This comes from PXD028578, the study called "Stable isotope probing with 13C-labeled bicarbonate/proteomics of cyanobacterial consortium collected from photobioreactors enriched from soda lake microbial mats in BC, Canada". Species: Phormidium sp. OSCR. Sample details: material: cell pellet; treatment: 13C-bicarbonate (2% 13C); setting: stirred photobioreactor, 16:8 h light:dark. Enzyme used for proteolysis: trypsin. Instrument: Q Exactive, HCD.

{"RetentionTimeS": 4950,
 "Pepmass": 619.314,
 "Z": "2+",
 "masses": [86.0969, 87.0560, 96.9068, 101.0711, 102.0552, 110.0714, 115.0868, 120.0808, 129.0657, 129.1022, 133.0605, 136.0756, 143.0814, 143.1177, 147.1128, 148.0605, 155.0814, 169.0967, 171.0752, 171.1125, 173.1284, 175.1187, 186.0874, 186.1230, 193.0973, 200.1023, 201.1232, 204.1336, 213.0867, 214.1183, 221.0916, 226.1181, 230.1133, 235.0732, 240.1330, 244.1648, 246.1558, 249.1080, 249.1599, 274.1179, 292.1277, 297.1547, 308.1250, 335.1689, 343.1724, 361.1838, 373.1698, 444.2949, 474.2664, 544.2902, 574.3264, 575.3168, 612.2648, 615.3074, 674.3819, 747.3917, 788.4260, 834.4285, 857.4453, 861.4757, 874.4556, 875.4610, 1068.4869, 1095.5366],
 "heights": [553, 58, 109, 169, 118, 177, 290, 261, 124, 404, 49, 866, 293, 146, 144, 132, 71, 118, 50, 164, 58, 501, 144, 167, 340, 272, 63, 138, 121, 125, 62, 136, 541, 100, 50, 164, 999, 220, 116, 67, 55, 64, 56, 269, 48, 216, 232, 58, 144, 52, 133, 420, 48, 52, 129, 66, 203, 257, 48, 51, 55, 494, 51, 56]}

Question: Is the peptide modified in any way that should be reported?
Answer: Yes - deamidation on N10.

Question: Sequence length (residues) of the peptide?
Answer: Residue count: 12.

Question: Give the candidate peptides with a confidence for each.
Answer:
1. AAGYSNVTLN(+0.98)AR - 99%

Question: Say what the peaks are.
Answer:
86.0969: imm L/I
87.0560: imm N
101.0711: internal-AG-CO
115.0868: a(2)
129.0657: internal-AG
136.0756: imm Y
143.0814: b(2)
173.1284: internal-VT-CO
175.1187: y(1)
186.1230: internal-NV-CO
193.0973: internal-GY-CO
200.1023: b(3)
201.1232: internal-VT
214.1183: internal-NV
221.0916: internal-GY
246.1558: y(2)
292.1277: internal-AGY
308.1250: internal-GYS
343.1724: y(3)-H2O
361.1838: y(3)
474.2664: y(4)
575.3168: y(5)
674.3819: y(6)
788.4260: y(7)
857.4453: y(8)-H2O
875.4610: y(8)
1095.5366: y(10)